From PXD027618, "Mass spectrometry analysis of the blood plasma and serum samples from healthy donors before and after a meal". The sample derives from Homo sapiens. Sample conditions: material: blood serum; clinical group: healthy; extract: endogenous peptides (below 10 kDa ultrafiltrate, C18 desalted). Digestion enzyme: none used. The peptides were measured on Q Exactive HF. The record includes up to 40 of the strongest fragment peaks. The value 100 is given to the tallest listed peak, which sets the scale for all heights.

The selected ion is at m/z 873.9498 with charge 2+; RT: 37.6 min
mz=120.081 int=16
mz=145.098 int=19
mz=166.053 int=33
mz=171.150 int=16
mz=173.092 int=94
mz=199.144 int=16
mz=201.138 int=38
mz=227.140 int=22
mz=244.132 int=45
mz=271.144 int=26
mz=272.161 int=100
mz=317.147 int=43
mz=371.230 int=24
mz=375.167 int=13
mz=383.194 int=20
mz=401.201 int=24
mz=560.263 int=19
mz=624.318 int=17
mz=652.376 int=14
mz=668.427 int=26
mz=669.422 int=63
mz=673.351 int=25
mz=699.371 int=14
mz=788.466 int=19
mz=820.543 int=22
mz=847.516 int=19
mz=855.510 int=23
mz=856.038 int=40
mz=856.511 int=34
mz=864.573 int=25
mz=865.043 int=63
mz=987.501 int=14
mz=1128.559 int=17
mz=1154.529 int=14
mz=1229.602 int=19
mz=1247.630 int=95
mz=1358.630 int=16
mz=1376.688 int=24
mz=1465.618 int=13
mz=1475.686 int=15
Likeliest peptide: TAVVEPYNSILTTHTT
Match probability: 90%
Lower-ranked matches: none in contention
Formula: C77H123N19O27; Monoisotopic mass: 1745.8836 Da; Error: +0.8 ppm; Intensity explained: 35%; Residues the ladder does not order: T1-A2, P6-Y7, N8-I10, T12-T16
Marked peaks: 560.263 y5; 673.351 y6; 987.501 y9; 1247.630 y11; 624.318 y11++; 173.092 b2; 272.161 b3; 371.230 b4; 145.098 a2; 375.167 int. PYN